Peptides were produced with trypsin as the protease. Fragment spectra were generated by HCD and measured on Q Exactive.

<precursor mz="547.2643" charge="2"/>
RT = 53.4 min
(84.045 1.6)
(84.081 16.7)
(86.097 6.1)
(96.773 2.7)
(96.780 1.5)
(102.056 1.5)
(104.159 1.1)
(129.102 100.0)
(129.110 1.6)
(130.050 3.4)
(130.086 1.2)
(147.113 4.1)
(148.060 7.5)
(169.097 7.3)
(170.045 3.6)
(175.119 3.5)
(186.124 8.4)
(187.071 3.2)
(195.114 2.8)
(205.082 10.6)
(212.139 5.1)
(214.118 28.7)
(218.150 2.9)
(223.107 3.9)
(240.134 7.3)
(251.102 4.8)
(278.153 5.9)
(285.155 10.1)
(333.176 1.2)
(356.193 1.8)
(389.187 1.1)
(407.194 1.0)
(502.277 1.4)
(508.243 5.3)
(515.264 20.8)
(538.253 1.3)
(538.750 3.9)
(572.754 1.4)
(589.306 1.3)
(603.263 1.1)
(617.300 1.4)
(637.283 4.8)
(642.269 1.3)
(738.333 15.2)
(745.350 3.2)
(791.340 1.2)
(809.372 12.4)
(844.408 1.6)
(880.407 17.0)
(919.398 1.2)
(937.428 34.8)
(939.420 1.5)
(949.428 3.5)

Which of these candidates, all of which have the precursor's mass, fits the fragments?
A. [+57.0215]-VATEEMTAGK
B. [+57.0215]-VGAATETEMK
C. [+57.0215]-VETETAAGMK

It is B, [+57.0215]-VGAATETEMK. How many b and y ions does each candidate match? 2 for A, 12 for B and 3 for C.

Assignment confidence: good, 85%
Marked peaks: 84.045: E-H2O immonium, 84.081: K-NH3 immonium, 102.056: E immonium, 129.102: a1, 130.086: y1-NH3, 147.113: y1, 186.124: a2, 214.118: b2, 278.153: y2, 285.155: b3, 356.193: b4, 389.187: y3-H2O, 407.194: y3, 508.243: y4, 538.253: prec-H2O^2, 538.750: prec-NH3^2, 637.283: y5, 738.333: y6, 809.372: y7, 880.407: y8, 937.428: y9